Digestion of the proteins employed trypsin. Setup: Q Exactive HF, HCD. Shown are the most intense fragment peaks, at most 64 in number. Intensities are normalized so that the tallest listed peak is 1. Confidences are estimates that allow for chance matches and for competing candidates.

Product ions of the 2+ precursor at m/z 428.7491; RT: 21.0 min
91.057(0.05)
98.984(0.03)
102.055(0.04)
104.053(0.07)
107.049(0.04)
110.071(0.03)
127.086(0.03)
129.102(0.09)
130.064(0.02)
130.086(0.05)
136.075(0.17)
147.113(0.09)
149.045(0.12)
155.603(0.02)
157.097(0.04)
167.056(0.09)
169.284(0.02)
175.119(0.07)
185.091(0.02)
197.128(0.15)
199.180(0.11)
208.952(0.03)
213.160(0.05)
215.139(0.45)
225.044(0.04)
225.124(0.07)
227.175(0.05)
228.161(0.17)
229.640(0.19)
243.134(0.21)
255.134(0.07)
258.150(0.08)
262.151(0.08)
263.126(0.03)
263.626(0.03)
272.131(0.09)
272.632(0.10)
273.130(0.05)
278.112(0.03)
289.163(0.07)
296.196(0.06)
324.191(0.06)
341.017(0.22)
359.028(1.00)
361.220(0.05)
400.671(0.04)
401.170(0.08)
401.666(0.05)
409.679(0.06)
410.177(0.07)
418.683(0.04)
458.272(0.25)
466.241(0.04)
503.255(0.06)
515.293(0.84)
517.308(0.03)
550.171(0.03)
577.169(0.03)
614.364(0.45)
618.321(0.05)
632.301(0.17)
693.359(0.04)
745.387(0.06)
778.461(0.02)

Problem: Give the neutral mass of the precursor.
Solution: Multiplying (m/z − 1.00728) by 2 gives a neutral mass of 855.484 Da.

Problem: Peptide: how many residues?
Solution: It has 8 residues.

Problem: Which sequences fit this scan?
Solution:
1) ELVGPVSR, high, 99%

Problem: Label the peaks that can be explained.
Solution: 102.055 [a1], 129.102 [internal VG-CO], 157.097 [internal VG], 175.119 [y1], 197.128 [internal PV], 213.160 [internal LV], 215.139 [a2], 225.124 [b2-H2O], 229.640 [y4++], 243.134 [b2], 258.150 [y5++], 262.151 [y2], 324.191 [b3-H2O], 361.220 [y3], 458.272 [y4], 515.293 [y5], 614.364 [y6]

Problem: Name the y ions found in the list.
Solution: y1, y2, y3, y4, y5 and y6.